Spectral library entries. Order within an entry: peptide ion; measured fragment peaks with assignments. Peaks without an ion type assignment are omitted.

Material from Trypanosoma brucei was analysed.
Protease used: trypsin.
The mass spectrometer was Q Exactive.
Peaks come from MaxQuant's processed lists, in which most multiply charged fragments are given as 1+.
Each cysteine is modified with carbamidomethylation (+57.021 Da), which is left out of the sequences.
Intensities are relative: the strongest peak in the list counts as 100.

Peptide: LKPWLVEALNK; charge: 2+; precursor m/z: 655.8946
102.055 = 4 imm(E)
129.103 = 100 y1-H2O+
130.086 = 4 y1-NH3+
147.113 = 7 y1+
159.092 = 12 imm(W)
242.187 = 8 b2+
244.129 = 3 y2-NH3+
261.156 = 8 y2+
314.170 = 6 EAL internal
397.225 = 15 PWL internal
413.241 = 3 LVEA internal
445.279 = 7 y4+
496.293 = 5 PWLV internal
574.321 = 9 y5+
625.331 = 4 PWLVE internal
673.389 = 15 y6+
696.373 = 7 PWLVEA internal
786.474 = 29 y7+
972.554 = 16 y8+
1052.576 = 3 y9-NH3+
1069.606 = 91 y9+
1197.704 = 4 y10+
Probability correct: 99%

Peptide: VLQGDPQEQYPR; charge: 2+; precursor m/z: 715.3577
101.071 = 19 imm(Q)
102.056 = 7 imm(E)
136.076 = 20 imm(Y)
175.119 = 11 y1+
185.165 = 22 a2+
186.088 = 4 QG internal
213.160 = 9 b2+
226.119 = 4 PQ internal
240.098 = 5 QE-H2O internal
242.150 = 8 LQ internal
258.108 = 3 QE internal
272.172 = 13 y2+
301.115 = 9 QGD internal
341.218 = 3 b3+
414.200 = 3 LQGD internal
435.235 = 6 y3+
513.267 = 2 b5+
563.292 = 5 y4+
692.339 = 6 y5+
917.448 = 100 y7+
1089.498 = 26 y9+
1199.545 = 23 y10-H2O+
1200.521 = 4 y10-NH3+
1217.560 = 7 y10+
Probability correct: 99%

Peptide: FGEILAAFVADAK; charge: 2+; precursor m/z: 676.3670
102.056 = 20 imm(E)
120.081 = 100 imm(F)
129.103 = 17 y1-H2O+
130.087 = 10 y1-NH3+
147.113 = 17 y1+
177.102 = 14 a2+
187.072 = 13 GE internal
199.181 = 8 IL-CO internal
201.124 = 18 y2-NH3+
205.098 = 66 b2+
215.139 = 13 EI-CO internal
218.151 = 24 y2+
227.176 = 10 IL internal
243.134 = 14 EI internal
290.150 = 12 AAF internal
300.156 = 26 GEI internal
306.145 = 10 a3+
318.182 = 11 AFV internal
333.176 = 21 y3+
334.141 = 97 b3+
389.219 = 10 AAFV internal
404.215 = 31 y4+
419.230 = 19 a4+
433.207 = 8 FVAD internal
447.224 = 22 b4+
503.283 = 17 y5+
650.354 = 24 y6+
721.389 = 51 y7+
792.427 = 93 y8+
905.511 = 77 y9+
1018.593 = 18 y10+
1204.649 = 10 y12+
Probability correct: 99%

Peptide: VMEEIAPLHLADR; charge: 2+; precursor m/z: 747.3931
102.056 = 5 imm(E)
104.054 = 3 imm(M)
110.072 = 13 imm(H)
157.133 = 3 IA-CO internal
175.119 = 27 y1+
185.128 = 8 IA internal
203.122 = 43 a2+
231.116 = 25 b2+
233.094 = 3 ME-CO internal
241.082 = 4 EE-H2O internal
259.093 = 21 EE internal
261.091 = 5 ME internal
360.160 = 11 b3+
372.174 = 10 EEI internal
390.132 = 16 MEE internal
411.236 = 5 y7++
446.754 = 11 y8++
474.266 = 3 y4+
489.205 = 16 b4+
503.218 = 9 MEEI internal
611.325 = 4 y5+
632.343 = 3 y11++
821.465 = 100 y7+
892.501 = 82 y8+
1005.596 = 20 y9+
1134.612 = 20 y10+
1263.656 = 24 y11+
1394.700 = 6 y12+
Probability correct: 99%

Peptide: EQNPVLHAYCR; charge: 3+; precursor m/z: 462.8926
101.072 = 9 imm(Q)
102.056 = 17 a1+
110.072 = 40 imm(H)
136.076 = 100 imm(Y)
158.092 = 15 y1-NH3+
175.119 = 70 y1+
240.098 = 18 b2-H2O+
410.201 = 10 y6++
569.248 = 25 y4+
706.310 = 43 y5+
819.396 = 28 y6+
1015.513 = 55 y8+
Probability correct: 98%

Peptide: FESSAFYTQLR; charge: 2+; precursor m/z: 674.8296
101.072 = 9 imm(Q)
102.055 = 5 imm(E)
120.081 = 80 imm(F)
136.076 = 10 imm(Y)
175.119 = 12 y1+
249.123 = 59 a2+
277.119 = 43 b2+
346.140 = 5 b3-H2O+
364.151 = 8 b3+
517.310 = 18 y4+
680.375 = 37 y5+
827.442 = 68 y6+
898.478 = 26 y7+
985.510 = 25 y8+
1072.543 = 100 y9+
1201.596 = 5 y10+
Probability correct: 99%